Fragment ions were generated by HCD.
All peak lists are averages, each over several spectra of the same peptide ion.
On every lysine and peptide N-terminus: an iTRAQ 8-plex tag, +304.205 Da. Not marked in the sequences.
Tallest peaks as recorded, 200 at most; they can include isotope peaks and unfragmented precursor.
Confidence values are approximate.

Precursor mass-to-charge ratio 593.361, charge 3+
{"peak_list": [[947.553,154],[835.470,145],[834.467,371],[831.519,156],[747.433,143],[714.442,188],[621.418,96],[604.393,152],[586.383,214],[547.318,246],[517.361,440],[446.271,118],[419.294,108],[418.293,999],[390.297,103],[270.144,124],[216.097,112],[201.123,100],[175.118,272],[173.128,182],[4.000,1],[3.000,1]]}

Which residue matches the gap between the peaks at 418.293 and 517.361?
Taking the difference yields 99.068, in agreement with valine (V), residue mass 99.068.

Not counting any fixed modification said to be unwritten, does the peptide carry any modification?
No, none.

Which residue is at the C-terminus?
R, arginine.

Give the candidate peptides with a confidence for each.
LVSQVISSLTASLR (99%)

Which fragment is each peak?
418.293 b1, 517.361 b2, 834.467 y8, 175.118 y1, 547.318 y5, 586.383 b3-18, 714.442 b4-18, 173.128 int IS-28, 831.519 b5, 947.553 y9, 604.393 b3, 835.470 y8+i, 747.433 y7, 446.271 y4, 216.097 int SQ, 419.294 b1+i, 390.297 a1, 201.123 int IS